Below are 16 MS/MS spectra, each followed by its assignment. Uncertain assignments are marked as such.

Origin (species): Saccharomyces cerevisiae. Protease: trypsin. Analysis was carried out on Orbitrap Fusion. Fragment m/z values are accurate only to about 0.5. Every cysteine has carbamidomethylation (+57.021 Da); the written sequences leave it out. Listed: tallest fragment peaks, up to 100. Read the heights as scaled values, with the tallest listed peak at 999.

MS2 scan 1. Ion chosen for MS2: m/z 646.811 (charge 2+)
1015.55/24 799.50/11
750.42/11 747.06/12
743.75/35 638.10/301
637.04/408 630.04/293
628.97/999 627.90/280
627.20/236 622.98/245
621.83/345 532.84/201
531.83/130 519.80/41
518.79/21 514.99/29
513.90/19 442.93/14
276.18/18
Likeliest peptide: QM(+15.99)QQELKDEK
How sure: 0.90
Alternative assignments: none close
Fragment ions: 514.99: b4-NH3 | 531.83: b4

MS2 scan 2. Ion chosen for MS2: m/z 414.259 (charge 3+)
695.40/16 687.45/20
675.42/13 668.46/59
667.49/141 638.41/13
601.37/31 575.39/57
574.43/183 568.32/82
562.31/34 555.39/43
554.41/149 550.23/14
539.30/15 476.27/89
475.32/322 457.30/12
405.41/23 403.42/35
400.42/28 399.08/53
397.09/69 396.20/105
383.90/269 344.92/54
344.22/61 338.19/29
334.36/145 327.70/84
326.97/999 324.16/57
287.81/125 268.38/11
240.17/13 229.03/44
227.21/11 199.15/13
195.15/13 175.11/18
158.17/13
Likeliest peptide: KQPSILVGGTLK
How sure: 0.90
Alternative assignments: none close
Fragment ions: 287.81: y6++ | 334.36: b6++ | 383.90: b7++ | 400.42: y4-H2O | 403.42: b8-H2O++ | 475.32: y5 | 476.27: y5 isotope | 554.41: b5 | 555.39: b5 isotope | 574.43: y6 | 575.39: y6 isotope | 667.49: b6 | 668.46: b6 isotope

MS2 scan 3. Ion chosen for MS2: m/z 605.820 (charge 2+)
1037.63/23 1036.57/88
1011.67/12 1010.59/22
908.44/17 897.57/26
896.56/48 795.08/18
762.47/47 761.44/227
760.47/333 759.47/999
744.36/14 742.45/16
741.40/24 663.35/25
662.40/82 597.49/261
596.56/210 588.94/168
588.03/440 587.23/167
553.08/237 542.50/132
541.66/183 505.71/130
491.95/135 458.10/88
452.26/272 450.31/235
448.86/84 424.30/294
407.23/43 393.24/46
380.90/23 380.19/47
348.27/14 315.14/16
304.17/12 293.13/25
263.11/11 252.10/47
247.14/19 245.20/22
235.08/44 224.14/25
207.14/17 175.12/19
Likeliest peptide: SINHPPDFKR
How sure: 0.99
Alternative assignments: none close
Fragment ions: 175.12: y1 | 380.19: y6++ | 424.30: a4 | 448.86: y7++ | 450.31: y3 | 452.26: b4 | 505.71: y8++ | 662.40: y5 | 663.35: y5 isotope | 741.40: y6-H2O | 744.36: b7-NH3 | 759.47: y6 | 760.47: y6 isotope | 761.44: b7 | 762.47: b7 isotope | 896.56: y7 | 897.57: y7 isotope | 908.44: b8 | 1010.59: y8 | 1011.67: y8 isotope | 1036.57: b9 | 1037.63: b9 isotope

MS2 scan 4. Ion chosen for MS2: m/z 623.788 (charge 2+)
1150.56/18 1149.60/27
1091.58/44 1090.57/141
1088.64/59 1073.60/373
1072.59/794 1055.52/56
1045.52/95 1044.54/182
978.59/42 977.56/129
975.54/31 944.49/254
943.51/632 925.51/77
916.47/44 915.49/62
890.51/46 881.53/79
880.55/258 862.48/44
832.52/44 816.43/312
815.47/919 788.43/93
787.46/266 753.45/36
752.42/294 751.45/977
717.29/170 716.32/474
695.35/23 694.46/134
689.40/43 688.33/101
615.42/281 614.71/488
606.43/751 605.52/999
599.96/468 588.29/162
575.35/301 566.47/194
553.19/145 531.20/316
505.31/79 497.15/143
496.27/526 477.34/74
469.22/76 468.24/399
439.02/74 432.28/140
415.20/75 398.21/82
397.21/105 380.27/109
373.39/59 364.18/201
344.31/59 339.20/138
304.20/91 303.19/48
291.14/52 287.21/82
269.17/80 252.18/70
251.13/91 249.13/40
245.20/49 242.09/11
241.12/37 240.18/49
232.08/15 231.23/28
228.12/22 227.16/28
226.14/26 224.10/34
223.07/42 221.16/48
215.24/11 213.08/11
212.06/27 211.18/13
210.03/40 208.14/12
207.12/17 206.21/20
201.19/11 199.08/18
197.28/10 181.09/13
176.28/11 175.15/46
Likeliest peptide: SSAGSFDYERK
How sure: 0.75
Alternative assignments: none close
Fragment ions: 175.15: b2 | 432.28: y3 | 614.71: precursor-H2O++ | 787.46: a8 | 815.47: b8 | 816.43: b8 isotope | 1055.52: y9-NH3 | 1072.59: y9 | 1073.60: y9 isotope

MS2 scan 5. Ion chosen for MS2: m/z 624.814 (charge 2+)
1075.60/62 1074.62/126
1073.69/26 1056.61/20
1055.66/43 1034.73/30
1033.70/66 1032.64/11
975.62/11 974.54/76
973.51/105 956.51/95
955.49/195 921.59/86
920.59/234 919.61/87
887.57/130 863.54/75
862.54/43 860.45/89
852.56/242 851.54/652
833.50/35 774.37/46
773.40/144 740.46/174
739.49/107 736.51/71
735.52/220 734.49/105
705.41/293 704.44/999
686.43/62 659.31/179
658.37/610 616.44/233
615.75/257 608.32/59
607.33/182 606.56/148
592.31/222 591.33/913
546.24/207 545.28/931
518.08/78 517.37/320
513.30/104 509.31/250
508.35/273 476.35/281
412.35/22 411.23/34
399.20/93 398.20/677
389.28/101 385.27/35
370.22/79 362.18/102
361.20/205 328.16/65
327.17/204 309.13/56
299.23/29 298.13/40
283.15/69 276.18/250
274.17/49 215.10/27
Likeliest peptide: (-17.03)-QTNAFLDSLTR
How sure: 0.99
Alternative assignments: none close
Fragment ions: 276.18: y2 | 309.13: b3-H2O | 327.17: b3 | 370.22: a4 | 389.28: y3 | 398.20: b4 | 399.20: b4 isotope | 476.35: y4 | 545.28: b5 | 546.24: b5 isotope | 591.33: y5 | 592.31: y5 isotope | 615.75: precursor-H2O++ | 658.37: b6 | 659.31: b6 isotope | 686.43: y6-H2O | 704.44: y6 | 705.41: y6 isotope | 773.40: b7 | 774.37: b7 isotope | 833.50: y7-H2O | 851.54: y7 | 852.56: y7 isotope | 860.45: b8 | 955.49: b9-H2O | 973.51: b9 | 974.54: b9 isotope | 1074.62: b10 | 1075.60: b10 isotope

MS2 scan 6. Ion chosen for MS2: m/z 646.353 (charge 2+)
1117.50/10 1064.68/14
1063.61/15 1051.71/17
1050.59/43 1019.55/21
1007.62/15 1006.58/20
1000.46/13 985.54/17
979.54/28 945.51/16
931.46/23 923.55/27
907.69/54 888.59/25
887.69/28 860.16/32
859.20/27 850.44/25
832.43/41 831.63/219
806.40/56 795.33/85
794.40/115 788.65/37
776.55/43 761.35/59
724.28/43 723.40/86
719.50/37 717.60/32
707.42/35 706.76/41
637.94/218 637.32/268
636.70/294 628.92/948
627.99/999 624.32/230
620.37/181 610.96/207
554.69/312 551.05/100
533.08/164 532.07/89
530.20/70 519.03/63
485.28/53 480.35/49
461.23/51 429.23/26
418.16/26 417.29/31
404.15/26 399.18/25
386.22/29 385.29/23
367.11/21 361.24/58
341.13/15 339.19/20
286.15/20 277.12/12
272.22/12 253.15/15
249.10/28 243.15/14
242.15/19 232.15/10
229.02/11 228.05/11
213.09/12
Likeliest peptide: EGVVLAVYNTAR
How sure: 0.99
Alternative assignments: none close
Fragment ions: 286.15: b3 | 367.11: b4-H2O | 385.29: b4 | 461.23: y4 | 480.35: b5-H2O | 624.32: y5 | 637.32: precursor-H2O++ | 723.40: y6 | 724.28: y6 isotope | 794.40: y7 | 831.63: b8 | 945.51: b9

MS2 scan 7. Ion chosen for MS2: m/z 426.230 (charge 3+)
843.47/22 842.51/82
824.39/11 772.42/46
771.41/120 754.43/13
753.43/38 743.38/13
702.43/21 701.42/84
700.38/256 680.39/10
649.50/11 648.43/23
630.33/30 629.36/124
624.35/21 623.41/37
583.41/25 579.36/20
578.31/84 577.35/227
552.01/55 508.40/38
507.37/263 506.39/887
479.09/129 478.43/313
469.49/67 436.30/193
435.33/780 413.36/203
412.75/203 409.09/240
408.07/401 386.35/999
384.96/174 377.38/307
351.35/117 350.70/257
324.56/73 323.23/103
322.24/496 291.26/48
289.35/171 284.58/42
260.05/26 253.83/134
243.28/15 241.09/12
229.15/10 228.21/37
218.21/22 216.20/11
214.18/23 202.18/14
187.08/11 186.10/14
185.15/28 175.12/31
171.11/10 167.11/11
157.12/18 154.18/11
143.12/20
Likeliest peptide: RNVSGDAAALFR
How sure: 0.99
Alternative assignments: none close
Fragment ions: 175.12: y1 | 218.21: y3++ | 253.83: y4++ | 289.35: y5++ | 322.24: y2 | 350.70: b7++ | 377.38: b8-H2O++ | 386.35: b8++ | 412.75: b9-H2O++ | 435.33: y3 | 436.30: y3 isotope | 478.43: b10++ | 506.39: y4 | 507.37: y4 isotope | 577.35: y5 | 578.31: y5 isotope | 629.36: b6 | 630.33: b6 isotope | 648.43: y6 | 649.50: y6 isotope | 700.38: b7 | 701.42: b7 isotope | 753.43: b8-H2O | 771.41: b8 | 772.42: b8 isotope | 842.51: b9 | 843.47: b9 isotope

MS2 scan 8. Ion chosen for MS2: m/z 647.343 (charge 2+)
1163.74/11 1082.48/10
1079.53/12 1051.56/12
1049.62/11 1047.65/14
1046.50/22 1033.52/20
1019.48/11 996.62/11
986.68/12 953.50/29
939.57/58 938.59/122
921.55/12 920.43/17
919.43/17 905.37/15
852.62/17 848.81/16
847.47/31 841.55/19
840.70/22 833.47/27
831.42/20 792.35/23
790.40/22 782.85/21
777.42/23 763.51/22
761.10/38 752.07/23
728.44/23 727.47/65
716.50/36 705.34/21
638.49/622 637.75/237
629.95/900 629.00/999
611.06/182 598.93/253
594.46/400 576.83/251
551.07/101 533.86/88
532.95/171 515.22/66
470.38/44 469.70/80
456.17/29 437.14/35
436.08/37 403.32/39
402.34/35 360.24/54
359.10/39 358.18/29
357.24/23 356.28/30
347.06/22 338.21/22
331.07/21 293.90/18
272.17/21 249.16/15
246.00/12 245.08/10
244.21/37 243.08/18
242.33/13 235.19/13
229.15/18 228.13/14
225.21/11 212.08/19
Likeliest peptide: QNLPNPDASLPK
How sure: 0.99
Alternative assignments: none close
Fragment ions: 244.21: y2 | 338.21: b3-H2O | 356.28: b3 | 469.70: y9++ | 515.22: y5 | 638.49: precursor-H2O++ | 727.47: y7 | 728.44: y7 isotope | 833.47: b8-NH3 | 938.59: y9 | 939.57: y9 isotope

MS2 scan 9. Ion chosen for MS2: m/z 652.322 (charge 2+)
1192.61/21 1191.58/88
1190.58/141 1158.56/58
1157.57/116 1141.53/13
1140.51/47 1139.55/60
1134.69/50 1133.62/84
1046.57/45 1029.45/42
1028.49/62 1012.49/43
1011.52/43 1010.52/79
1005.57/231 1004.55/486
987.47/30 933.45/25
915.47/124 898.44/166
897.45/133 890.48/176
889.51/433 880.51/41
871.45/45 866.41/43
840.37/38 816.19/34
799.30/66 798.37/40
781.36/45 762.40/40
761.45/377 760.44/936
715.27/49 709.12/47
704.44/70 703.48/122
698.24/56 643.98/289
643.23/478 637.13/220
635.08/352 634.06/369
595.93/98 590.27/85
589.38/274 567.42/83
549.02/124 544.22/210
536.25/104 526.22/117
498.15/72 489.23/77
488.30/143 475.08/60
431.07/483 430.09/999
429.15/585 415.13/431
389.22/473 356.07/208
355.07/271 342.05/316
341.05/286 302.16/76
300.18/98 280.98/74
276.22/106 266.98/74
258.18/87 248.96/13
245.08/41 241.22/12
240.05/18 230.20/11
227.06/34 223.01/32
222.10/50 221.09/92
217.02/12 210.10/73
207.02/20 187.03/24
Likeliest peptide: LGEDEGNTVLEK
How sure: 0.99
Alternative assignments: none close
Fragment ions: 258.18: y2-H2O | 276.22: y2 | 300.18: b3 | 389.22: y3 | 415.13: b4 | 488.30: y4 | 526.22: b5-H2O | 544.22: b5 | 567.42: y10++ | 589.38: y5 | 590.27: y5 isotope | 595.93: y11++ | 643.23: precursor-H2O++ | 698.24: b7-NH3 | 703.48: y6 | 704.44: y6 isotope | 715.27: b7 | 760.44: y7 | 761.45: y7 isotope | 798.37: b8-H2O | 799.30: b8-NH3 | 871.45: y8-H2O | 889.51: y8 | 890.48: y8 isotope | 897.45: b9-H2O | 898.44: b9-NH3 | 915.47: b9 | 987.47: y9-NH3 | 1004.55: y9 | 1005.57: y9 isotope | 1010.52: b10-H2O | 1028.49: b10 | 1029.45: b10 isotope | 1133.62: y10 | 1134.69: y10 isotope | 1139.55: b11-H2O | 1157.57: b11 | 1158.56: b11 isotope | 1190.58: y11 | 1191.58: y11 isotope

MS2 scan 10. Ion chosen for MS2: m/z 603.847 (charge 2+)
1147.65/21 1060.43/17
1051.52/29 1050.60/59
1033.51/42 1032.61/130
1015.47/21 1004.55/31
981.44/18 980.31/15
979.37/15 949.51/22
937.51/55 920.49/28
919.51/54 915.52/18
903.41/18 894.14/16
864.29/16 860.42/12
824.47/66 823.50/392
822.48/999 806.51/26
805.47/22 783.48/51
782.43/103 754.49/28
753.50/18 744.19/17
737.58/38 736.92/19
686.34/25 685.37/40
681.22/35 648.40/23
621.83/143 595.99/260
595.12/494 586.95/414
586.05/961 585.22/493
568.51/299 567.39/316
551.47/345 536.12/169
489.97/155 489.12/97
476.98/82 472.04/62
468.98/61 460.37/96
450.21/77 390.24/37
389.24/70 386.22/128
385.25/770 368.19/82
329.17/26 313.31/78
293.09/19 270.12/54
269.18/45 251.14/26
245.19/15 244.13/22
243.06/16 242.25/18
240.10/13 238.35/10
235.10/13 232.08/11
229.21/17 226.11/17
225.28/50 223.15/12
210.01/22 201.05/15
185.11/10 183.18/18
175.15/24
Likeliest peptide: RLDHFIHLR
How sure: 0.99
Alternative assignments: none close
Fragment ions: 175.15: y1 | 368.19: b3-NH3 | 385.25: b3 | 386.22: b3 isotope | 460.37: b7++ or y7-H2O++ | 595.12: precursor-H2O++ | 685.37: y5 | 754.49: a6 | 782.43: b6 | 783.48: b6 isotope | 805.47: y6-NH3 | 822.48: y6 | 823.50: y6 isotope | 937.51: y7 | 1004.55: a8 | 1015.47: b8-NH3 | 1032.61: b8 | 1050.60: y8 | 1051.52: y8 isotope

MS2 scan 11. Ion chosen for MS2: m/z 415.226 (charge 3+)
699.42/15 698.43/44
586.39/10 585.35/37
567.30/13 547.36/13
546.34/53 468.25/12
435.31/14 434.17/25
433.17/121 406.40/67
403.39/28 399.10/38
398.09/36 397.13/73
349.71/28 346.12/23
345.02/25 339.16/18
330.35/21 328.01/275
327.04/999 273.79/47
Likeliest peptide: ENIEVILSNGR
How sure: 0.90
Alternative assignments: none close
Fragment ions: 273.79: y5++ | 330.35: y6++ | 349.71: b6++ | 406.40: b7++ | 433.17: y4 | 434.17: y4 isotope | 546.34: y5 | 547.36: y5 isotope | 585.35: b5 | 586.39: b5 isotope | 698.43: b6 | 699.42: b6 isotope

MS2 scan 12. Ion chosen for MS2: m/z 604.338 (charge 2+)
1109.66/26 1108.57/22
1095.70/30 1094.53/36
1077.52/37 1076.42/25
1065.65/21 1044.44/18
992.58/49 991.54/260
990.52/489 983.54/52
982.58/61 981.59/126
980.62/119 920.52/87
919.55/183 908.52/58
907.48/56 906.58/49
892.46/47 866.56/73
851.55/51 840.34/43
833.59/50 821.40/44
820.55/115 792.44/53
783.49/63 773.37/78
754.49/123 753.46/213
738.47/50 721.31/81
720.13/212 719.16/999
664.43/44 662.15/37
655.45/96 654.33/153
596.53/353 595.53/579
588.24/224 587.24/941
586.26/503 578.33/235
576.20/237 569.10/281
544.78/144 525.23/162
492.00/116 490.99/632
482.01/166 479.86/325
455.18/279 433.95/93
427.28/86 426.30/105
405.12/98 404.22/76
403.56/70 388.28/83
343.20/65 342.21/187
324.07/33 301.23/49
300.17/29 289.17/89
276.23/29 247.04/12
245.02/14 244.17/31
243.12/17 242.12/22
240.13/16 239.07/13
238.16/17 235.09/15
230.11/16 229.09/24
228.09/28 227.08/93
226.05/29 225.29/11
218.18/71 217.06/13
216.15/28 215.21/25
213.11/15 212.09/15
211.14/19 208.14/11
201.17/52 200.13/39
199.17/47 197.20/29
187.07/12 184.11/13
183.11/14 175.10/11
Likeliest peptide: IDLLKADYTR
How sure: 0.85
Alternative assignments: none close
Fragment ions: 175.10: y1 | 201.17: a2 | 276.23: y2 | 324.07: b3-H2O | 342.21: b3 | 433.95: y7++ | 455.18: b4 | 595.53: precursor-H2O++ | 654.33: b6 | 753.46: y6 | 754.49: y6 isotope | 866.56: y7 | 1077.52: y9-NH3 | 1094.53: y9 | 1095.70: y9 isotope

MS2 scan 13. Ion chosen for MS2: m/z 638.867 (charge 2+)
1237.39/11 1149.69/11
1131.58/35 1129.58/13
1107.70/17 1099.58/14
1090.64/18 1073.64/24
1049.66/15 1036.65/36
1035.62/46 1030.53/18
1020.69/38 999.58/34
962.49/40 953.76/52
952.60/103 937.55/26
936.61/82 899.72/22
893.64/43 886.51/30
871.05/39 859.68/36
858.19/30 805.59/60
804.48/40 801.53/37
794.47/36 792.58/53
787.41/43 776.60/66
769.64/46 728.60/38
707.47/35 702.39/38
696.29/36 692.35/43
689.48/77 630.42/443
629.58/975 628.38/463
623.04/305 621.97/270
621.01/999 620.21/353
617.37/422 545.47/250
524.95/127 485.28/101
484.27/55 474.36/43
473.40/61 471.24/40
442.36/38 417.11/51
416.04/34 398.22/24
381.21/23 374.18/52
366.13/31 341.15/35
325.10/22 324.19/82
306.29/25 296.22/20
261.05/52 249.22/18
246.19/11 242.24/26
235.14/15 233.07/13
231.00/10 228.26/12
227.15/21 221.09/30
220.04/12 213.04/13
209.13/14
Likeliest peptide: QLVGSYGVVINK
How sure: 0.99
Alternative assignments: none close
Fragment ions: 242.24: b2 | 261.05: y2 | 324.19: b3-NH3 | 341.15: b3 | 374.18: y3 | 381.21: b4-NH3 | 398.22: b4 | 473.40: y4 | 485.28: b5 | 629.58: y6 | 787.41: b8-NH3 | 792.58: y7 | 804.48: b8 | 886.51: b9-NH3 | 936.61: y9 | 937.55: y9 isotope | 999.58: b10-NH3 | 1035.62: y10 | 1036.65: y10 isotope

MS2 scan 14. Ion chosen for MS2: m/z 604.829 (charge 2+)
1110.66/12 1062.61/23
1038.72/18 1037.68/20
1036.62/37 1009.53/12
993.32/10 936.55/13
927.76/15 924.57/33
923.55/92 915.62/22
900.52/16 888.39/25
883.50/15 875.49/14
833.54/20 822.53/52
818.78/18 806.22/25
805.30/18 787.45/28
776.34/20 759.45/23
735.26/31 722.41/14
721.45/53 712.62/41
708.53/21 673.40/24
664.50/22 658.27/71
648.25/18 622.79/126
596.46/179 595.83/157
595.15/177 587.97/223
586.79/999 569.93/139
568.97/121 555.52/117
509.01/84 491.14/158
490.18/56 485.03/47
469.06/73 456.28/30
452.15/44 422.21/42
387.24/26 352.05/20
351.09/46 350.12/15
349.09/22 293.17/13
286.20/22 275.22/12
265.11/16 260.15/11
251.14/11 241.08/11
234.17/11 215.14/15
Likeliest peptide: TAITTGIEFQK
How sure: 0.99
Alternative assignments: none close
Fragment ions: 275.22: y2 | 286.20: b3 | 387.24: b4 | 422.21: y3 | 595.83: precursor-H2O++ | 664.50: y5 | 721.45: y6 | 722.41: y6 isotope | 759.45: a8 | 787.45: b8 | 822.53: y7 | 923.55: y8 | 924.57: y8 isotope | 1036.62: y9 | 1037.68: y9 isotope | 1062.61: b10

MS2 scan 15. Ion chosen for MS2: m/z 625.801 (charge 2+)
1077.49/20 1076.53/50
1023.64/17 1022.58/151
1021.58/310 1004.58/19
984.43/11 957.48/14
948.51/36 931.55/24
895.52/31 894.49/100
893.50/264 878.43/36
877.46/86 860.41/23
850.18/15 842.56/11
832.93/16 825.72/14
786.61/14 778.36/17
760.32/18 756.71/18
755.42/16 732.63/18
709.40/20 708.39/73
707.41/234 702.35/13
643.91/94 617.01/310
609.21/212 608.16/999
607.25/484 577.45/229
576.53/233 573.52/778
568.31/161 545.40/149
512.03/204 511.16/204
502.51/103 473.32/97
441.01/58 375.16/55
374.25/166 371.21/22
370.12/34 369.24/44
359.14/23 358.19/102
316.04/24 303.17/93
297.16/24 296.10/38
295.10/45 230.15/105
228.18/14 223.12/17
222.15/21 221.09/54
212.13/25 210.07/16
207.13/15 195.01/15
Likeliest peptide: TQQWSM(+15.99)VAQR
How sure: 0.99
Alternative assignments: none close
Fragment ions: 212.13: b2-H2O | 230.15: b2 | 303.17: y2 | 358.19: b3 | 359.14: b3 isotope | 374.25: y3 | 375.16: y3 isotope | 473.32: y4 | 502.51: y8-H2O++ | 511.16: y8++ | 617.01: precursor-H2O++ | 707.41: y6 | 708.39: y6 isotope | 778.36: b6 | 860.41: b7-NH3 | 877.46: b7 | 878.43: b7 isotope | 893.50: y7 | 894.49: y7 isotope | 931.55: b8-NH3 | 948.51: b8 | 1021.58: y8 | 1022.58: y8 isotope | 1076.53: b9 | 1077.49: b9 isotope

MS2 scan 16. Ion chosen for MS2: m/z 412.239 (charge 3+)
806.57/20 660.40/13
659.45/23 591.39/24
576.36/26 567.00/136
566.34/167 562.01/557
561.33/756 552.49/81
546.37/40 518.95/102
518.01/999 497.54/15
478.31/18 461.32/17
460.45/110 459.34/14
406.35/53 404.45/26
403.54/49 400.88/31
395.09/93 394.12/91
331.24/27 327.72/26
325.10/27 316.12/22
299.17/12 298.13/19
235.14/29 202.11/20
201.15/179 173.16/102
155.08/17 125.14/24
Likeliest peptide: LSDIFLSKPSK
How sure: 0.99
Alternative assignments: none close
Fragment ions: 173.16: a2 | 201.15: b2 | 316.12: b3 | 331.24: y3 | 395.09: y7-H2O++ or y7-NH3++ | 406.35: precursor-H2O+++ | 459.34: y4 | 460.45: y8++ | 518.01: y9++ | 546.37: y5 | 552.49: y10-H2O++ | 561.33: y10++ | 576.36: b5 | 659.45: y6 | 660.40: y6 isotope | 806.57: y7